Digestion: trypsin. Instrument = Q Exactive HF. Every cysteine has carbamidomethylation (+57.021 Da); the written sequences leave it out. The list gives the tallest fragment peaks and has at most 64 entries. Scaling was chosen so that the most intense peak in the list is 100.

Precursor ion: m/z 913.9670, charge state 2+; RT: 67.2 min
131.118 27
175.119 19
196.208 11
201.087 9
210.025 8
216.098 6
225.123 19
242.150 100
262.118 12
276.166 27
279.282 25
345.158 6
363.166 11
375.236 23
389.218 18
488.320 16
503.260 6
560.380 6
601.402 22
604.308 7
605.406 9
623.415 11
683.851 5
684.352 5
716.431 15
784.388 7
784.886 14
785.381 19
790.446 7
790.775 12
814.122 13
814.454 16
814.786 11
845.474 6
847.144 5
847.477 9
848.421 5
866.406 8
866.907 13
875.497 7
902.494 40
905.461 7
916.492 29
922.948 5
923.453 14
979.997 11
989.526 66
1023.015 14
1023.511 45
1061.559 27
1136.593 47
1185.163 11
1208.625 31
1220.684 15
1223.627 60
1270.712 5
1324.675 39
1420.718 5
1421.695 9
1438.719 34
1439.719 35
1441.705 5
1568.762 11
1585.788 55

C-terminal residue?
R, that is, arginine.

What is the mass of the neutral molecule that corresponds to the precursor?
The expression (m/z − 1.00728) × 2 evaluates to 1825.919 Da.

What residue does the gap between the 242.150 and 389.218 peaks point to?
With a residue mass of 147.068, phenylalanine (F) matches the gap of 147.068.

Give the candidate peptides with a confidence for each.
{"LQFNTSFSGEDLLVTR": "99%"}

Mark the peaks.
y1 at 175.119, internal NT at 216.098, b2-17 at 225.123, b2 at 242.150, internal FN at 262.118, y2 at 276.166, internal FNT-18 at 345.158, internal FNT at 363.166, y3 at 375.236, b3 at 389.218, y4 at 488.320, b4 at 503.260, y5 at 601.402, b5 at 604.308, y6 at 716.431, y14-18(2+) at 784.388, y14-17(2+) at 784.886, y14-17(2+)+i at 785.381, y7 at 845.474, y15-18(2+) at 848.421, y8 at 902.494, precursor-17(2+) at 905.461, y9 at 989.526, y10 at 1136.593, y11 at 1223.627, y12 at 1324.675, y13-18 at 1420.718, y13-17 at 1421.695, y13 at 1438.719, y13+i at 1439.719, y14-17 at 1568.762, y14 at 1585.788

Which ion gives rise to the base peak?
m/z: 242.150 | Ion: b2 | Description: the first 2 residues (LQ), charge 1+

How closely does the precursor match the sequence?
We calculate m/z 913.9678, so the error is -0.9 ppm.